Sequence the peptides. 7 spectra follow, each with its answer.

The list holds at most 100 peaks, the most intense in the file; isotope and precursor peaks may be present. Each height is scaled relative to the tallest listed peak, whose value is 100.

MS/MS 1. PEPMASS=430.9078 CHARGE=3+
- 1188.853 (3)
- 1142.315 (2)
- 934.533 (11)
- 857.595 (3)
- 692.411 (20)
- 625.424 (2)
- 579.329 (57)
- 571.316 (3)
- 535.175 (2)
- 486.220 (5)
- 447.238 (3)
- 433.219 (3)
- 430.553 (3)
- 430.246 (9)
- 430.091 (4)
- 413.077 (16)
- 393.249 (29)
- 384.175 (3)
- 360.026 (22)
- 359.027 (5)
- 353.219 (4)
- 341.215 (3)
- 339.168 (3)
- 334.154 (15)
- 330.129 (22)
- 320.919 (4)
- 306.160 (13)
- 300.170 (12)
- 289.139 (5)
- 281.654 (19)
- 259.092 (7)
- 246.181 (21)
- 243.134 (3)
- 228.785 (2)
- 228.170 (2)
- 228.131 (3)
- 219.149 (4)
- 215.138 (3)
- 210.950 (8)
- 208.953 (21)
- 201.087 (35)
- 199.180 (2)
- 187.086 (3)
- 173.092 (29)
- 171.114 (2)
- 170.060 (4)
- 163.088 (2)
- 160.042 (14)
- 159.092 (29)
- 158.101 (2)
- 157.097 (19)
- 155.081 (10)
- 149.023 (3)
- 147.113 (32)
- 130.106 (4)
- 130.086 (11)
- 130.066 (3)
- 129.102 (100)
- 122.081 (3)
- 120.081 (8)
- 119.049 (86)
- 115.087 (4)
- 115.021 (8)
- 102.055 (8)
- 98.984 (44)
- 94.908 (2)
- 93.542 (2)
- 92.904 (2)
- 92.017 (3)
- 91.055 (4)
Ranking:
1) GVAEELLWFVK: 0.99
Mass error: -0.3 ppm; Neutral mass: 1289.702 Da; Stretches of unproven order: G1-V2
Interpreted peaks:
- immonium E, 102.055
- immonium F, 120.081
- a2, 129.102
- y1-17, 130.086
- a2 M+1, 130.106
- y1, 147.113
- b2, 157.097
- b2 M+1, 158.101
- immonium W, 159.092
- internal VA, 171.114
- internal AE-28, 173.092
- internal AE, 201.087
- internal EL-28, 215.138
- b3, 228.131
- y2-18, 228.170
- internal EL, 243.134
- y2, 246.181
- internal EE, 259.092
- y4-17^2, 281.654
- internal LW, 300.170
- internal WF-28, 306.160
- internal AEE, 330.129
- internal WF, 334.154
- b4-18, 339.168
- y3, 393.249
- internal WFV, 433.219
- internal LWF, 447.238
- b5, 486.220
- y4, 579.329
- y5, 692.411
- y7, 934.533

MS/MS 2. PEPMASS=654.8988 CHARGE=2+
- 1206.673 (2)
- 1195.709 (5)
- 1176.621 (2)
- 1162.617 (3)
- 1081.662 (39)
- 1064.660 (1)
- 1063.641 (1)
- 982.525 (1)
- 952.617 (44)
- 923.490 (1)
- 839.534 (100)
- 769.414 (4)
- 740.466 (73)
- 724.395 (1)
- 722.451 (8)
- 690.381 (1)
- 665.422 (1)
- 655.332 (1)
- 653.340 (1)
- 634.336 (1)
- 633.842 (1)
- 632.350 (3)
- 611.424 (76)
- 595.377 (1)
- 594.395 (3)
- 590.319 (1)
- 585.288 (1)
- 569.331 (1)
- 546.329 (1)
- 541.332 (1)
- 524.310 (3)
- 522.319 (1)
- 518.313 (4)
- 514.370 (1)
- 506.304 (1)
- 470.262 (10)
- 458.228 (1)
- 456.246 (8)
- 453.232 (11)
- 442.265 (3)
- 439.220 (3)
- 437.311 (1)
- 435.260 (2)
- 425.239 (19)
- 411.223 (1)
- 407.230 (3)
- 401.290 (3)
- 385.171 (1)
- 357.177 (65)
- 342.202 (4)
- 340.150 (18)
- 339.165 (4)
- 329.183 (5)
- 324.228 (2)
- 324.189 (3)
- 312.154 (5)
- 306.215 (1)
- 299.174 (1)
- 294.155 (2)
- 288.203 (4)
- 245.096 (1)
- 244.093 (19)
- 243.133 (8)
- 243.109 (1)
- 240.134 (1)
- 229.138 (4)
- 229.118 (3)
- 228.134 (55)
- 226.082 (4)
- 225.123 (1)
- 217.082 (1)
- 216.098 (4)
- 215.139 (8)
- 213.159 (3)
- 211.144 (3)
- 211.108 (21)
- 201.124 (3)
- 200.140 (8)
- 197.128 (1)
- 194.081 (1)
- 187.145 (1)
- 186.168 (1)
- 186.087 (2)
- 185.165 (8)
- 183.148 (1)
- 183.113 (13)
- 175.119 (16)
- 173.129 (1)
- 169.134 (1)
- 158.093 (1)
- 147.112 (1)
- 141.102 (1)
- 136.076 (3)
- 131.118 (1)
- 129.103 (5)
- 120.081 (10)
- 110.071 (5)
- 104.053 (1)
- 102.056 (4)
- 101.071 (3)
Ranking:
1) LNELVEPLLIR: 0.99
Mass error: +1.3 ppm; Neutral mass: 1307.783 Da; Stretches of unproven order: none
Interpreted peaks:
- immonium E, 102.056
- y1-17, 158.093
- y1, 175.119
- internal PL-28, 183.148
- internal LV-28, 185.165
- internal LV-28 M+1, 186.168
- a2, 200.140
- internal VE-28, 201.124
- b2-17, 211.108
- internal PL, 211.144
- internal LV, 213.159
- internal EL-28, 215.139
- internal NE-28, 216.098
- internal EL-18, 225.123
- internal NE-18, 226.082
- b2, 228.134
- internal VE, 229.118
- b2 M+1, 229.138
- internal EL, 243.133
- internal NE, 244.093
- internal NE M+1, 245.096
- y2, 288.203
- y5^2, 306.215
- internal ELV-18, 324.189
- internal PLL, 324.228
- a3, 329.183
- b3-18, 339.165
- b3-17, 340.150
- internal ELV, 342.202
- b3, 357.177
- y3, 401.290
- internal PLLI, 437.311
- a4, 442.265
- b4-17, 453.232
- internal NELV, 456.246
- b4, 470.262
- y4, 514.370
- y9^2, 541.332
- b5, 569.331
- y5-17, 594.395
- y5, 611.424
- y6-18, 722.451
- y6, 740.466
- y7, 839.534
- y8, 952.617
- y9, 1081.662
- y10, 1195.709

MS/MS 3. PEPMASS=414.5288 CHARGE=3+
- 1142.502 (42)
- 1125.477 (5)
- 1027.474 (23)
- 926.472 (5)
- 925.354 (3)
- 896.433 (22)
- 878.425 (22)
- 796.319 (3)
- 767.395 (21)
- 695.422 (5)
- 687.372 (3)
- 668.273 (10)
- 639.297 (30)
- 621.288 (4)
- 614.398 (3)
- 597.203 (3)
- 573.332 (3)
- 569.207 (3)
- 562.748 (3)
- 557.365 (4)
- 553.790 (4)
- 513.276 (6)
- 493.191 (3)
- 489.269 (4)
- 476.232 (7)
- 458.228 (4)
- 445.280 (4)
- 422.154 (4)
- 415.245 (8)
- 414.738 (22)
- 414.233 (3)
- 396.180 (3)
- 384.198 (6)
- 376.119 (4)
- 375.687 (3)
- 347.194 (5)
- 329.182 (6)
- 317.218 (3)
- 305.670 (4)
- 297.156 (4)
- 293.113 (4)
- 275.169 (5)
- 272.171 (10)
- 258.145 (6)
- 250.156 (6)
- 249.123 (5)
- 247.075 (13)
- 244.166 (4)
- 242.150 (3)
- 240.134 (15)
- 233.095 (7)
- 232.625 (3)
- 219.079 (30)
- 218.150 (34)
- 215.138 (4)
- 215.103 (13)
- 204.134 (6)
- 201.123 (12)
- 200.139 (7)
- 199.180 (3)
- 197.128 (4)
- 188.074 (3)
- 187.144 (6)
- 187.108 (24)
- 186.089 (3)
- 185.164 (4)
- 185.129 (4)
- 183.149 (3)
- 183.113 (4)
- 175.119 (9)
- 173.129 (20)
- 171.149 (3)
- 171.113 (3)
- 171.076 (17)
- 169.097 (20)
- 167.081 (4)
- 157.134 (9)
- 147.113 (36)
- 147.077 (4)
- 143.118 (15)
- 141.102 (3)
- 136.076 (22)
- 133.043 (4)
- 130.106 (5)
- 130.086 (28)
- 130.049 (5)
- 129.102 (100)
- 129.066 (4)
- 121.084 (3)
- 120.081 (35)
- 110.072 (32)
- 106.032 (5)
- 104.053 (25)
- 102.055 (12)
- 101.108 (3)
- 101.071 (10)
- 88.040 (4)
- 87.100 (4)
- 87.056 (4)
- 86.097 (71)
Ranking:
1) VDMEKYEEAK: 0.99
Mass error: +0.0 ppm; Neutral mass: 1240.565 Da; Stretches of unproven order: none
Interpreted peaks:
- immonium D, 88.040
- immonium K, 101.108
- immonium E, 102.055
- immonium M, 104.053
- y1-18, 129.102
- y1-17, 130.086
- y1-18 M+1, 130.106
- immonium Y, 136.076
- y1, 147.113
- a2, 187.108
- y2-18, 200.139
- y2-17, 201.123
- b2, 215.103
- y2, 218.150
- y3-18, 329.182
- y3, 347.194
- y6-17^2, 375.687
- internal DME, 376.119
- y6^2, 384.198
- internal YEE, 422.154
- y4-18, 458.228
- y4, 476.232
- internal YEEA, 493.191
- y9-18^2, 562.748
- y5-18, 621.288
- y5, 639.297
- y6, 767.395
- y7-18, 878.425
- y7, 896.433
- y8, 1027.474
- y9-17, 1125.477
- y9, 1142.502

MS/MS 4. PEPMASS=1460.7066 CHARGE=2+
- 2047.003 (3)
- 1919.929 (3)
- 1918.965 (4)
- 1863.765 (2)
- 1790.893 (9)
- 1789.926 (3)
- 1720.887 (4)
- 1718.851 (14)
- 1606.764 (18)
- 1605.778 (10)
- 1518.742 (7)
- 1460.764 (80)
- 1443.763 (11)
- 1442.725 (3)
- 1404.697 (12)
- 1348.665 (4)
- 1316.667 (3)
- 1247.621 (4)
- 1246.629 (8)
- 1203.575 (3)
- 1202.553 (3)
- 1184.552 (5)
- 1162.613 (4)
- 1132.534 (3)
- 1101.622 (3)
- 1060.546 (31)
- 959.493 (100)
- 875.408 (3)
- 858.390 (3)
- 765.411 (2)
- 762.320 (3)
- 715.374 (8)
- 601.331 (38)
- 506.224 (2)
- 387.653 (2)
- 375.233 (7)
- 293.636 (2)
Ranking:
1) SGSISSNELQQALSNGTWTPFNPETVR: 0.90
Mass error: -0.4 ppm; Neutral mass: 2919.399 Da; Stretches of unproven order: S1-E8, Q10-A12, G16-T17, P20-F21, P23-E24, T25-R27
Interpreted peaks:
- y3, 375.233
- y5, 601.331
- y6, 715.374
- b8, 762.320
- b9-17, 858.390
- b9, 875.408
- y8, 959.493
- y9, 1060.546
- b12-18, 1184.552
- b12, 1202.553
- y10, 1246.629
- y12, 1404.697
- y13, 1518.742
- y14, 1605.778
- y15, 1718.851

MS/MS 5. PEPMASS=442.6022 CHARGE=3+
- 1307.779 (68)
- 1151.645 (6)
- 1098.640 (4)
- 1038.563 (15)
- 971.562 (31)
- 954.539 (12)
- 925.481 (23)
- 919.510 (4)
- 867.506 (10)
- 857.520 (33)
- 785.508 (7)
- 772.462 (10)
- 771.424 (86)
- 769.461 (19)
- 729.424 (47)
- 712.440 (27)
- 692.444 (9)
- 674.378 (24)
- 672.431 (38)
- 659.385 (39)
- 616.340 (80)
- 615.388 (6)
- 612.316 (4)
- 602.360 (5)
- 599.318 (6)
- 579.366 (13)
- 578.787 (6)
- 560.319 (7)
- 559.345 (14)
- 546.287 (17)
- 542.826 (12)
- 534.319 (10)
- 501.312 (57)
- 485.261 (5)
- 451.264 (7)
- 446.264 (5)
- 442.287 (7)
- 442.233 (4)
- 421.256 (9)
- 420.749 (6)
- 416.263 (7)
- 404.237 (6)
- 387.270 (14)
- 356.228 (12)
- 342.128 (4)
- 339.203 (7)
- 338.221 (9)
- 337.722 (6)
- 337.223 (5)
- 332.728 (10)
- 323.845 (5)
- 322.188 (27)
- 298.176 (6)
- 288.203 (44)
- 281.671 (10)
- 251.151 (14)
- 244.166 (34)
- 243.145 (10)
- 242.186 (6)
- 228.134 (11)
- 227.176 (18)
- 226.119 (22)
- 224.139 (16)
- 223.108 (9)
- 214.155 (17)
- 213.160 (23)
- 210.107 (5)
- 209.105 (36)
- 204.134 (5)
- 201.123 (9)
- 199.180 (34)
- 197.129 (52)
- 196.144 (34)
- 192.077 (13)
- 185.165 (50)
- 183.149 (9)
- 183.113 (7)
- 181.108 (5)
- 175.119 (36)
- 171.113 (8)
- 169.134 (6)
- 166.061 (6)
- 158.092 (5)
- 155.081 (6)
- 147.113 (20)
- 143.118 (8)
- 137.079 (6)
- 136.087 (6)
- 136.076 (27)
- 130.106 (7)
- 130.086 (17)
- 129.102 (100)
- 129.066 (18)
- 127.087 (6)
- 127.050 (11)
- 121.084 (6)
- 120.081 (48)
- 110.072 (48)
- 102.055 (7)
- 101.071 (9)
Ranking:
1) QILNKIDNVIR: 0.99
Mass error: +1.6 ppm; Neutral mass: 1324.785 Da; Stretches of unproven order: Q1-I2
Interpreted peaks:
- a1, 101.071
- y1-17, 158.092
- y1, 175.119
- a2, 214.155
- b2-18, 224.139
- y2, 288.203
- b3-18, 337.223
- internal LNK, 356.228
- y3, 387.270
- b7-18^2, 404.237
- y7-17^2, 420.749
- b4-18, 451.264
- y4, 501.312
- y9-17^2, 534.319
- y9^2, 542.826
- b5-18, 579.366
- y5-17, 599.318
- y5, 616.340
- b6-18, 692.444
- y6, 729.424
- y7, 857.520
- y8-17, 954.539
- y8, 971.562

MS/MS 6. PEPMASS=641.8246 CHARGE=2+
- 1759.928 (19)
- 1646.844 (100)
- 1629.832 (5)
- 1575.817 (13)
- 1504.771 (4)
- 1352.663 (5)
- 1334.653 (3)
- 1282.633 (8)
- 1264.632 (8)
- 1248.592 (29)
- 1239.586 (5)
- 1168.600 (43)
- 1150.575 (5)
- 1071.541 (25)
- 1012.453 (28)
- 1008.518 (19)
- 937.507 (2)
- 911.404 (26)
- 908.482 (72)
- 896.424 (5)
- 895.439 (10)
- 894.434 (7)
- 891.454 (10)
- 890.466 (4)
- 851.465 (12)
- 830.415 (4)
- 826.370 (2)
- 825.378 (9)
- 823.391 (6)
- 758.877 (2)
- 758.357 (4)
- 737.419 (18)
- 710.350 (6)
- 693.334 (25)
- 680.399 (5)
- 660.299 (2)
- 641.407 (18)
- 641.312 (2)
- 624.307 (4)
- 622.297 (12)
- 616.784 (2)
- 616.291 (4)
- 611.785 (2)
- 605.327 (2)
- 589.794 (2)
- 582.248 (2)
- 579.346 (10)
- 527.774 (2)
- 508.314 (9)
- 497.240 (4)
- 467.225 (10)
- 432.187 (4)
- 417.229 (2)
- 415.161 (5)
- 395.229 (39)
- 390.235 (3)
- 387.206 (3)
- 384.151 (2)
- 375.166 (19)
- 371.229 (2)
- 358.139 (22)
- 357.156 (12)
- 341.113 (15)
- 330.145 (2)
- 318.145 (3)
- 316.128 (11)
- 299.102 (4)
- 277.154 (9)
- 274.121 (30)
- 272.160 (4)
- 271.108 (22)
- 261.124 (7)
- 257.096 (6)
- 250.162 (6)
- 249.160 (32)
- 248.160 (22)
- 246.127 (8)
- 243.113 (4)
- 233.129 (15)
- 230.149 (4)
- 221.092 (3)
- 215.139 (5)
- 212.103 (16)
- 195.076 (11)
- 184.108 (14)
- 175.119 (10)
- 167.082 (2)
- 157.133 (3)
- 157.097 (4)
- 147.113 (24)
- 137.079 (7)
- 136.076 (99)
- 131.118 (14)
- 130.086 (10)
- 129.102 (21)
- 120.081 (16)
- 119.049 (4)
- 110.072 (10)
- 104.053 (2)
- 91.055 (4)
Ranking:
1) NPYGNGTAIFTK: 0.99
Mass error: -0.5 ppm; Neutral mass: 1281.635 Da; Stretches of unproven order: none
Interpreted peaks:
- immonium F, 120.081
- y1-18, 129.102
- y1-17, 130.086
- immonium Y, 136.076
- immonium Y M+1, 137.079
- y1, 147.113
- a2, 184.108
- b2-17, 195.076
- b2, 212.103
- internal YG, 221.092
- y2-18, 230.149
- internal PY-28, 233.129
- y2, 248.160
- internal PY, 261.124
- internal PYG, 318.145
- b3-18, 357.156
- b3-17, 358.139
- b3, 375.166
- y3, 395.229
- b4-17, 415.161
- y8-18^2, 417.229
- b4, 432.187
- y4, 508.314
- y5, 579.346
- y6, 680.399
- y7, 737.419
- y8, 851.465
- y9-18, 890.466
- y9-17, 891.454
- y9, 908.482
- y10, 1071.541
- y11, 1168.600

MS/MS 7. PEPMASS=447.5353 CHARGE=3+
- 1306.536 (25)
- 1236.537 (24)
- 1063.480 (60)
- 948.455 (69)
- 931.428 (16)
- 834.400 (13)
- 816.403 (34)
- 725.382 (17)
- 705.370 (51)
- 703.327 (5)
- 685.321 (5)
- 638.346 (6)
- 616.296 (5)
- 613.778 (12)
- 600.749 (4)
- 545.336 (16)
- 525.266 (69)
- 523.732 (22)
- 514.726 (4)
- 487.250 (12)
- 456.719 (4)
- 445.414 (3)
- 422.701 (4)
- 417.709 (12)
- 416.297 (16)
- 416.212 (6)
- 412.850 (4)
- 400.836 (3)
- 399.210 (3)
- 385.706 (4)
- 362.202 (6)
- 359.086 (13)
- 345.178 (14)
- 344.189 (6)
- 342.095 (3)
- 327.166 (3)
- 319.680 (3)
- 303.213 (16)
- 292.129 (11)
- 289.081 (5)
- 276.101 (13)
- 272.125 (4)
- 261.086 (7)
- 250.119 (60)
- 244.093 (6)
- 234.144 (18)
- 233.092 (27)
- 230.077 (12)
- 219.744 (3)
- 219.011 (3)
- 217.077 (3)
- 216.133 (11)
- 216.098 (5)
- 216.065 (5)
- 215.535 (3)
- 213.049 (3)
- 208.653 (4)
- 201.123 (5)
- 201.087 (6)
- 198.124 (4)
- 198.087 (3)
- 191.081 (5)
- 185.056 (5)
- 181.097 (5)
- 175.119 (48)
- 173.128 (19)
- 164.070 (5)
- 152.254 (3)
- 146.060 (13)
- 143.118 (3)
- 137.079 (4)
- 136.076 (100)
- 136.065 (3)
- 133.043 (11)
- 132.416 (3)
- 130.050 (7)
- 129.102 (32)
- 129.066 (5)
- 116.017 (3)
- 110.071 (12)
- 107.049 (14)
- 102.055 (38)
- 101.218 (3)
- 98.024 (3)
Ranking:
1) NYDNEC[Carbamidomethyl]ELKR: 0.99
Mass error: +1.0 ppm; Neutral mass: 1339.584 Da; Stretches of unproven order: none
Interpreted peaks:
- immonium E, 102.055
- immonium C(cam), 133.043
- immonium Y, 136.076
- immonium Y M+1, 137.079
- y1, 175.119
- y3^2, 208.653
- internal NE-28, 216.098
- internal DN, 230.077
- internal NE, 244.093
- a2, 250.119
- b2-17, 261.086
- y2, 303.213
- y3, 416.297
- y6^2, 417.709
- y8-17^2, 523.732
- y4, 545.336
- y9^2, 613.778
- y5, 705.370
- y6-18, 816.403
- y7-17, 931.428
- y7, 948.455
- y8, 1063.480

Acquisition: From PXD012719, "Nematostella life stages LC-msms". This sample is of Nematostella vectensis origin. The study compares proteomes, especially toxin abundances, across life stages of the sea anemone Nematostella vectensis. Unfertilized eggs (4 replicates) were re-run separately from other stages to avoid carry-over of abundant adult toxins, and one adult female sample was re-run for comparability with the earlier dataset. Proteolysis was carried out with trypsin. Instrument = Q Exactive. Fragment peaks have been charge-reduced to 1+ wherever their charge could be determined.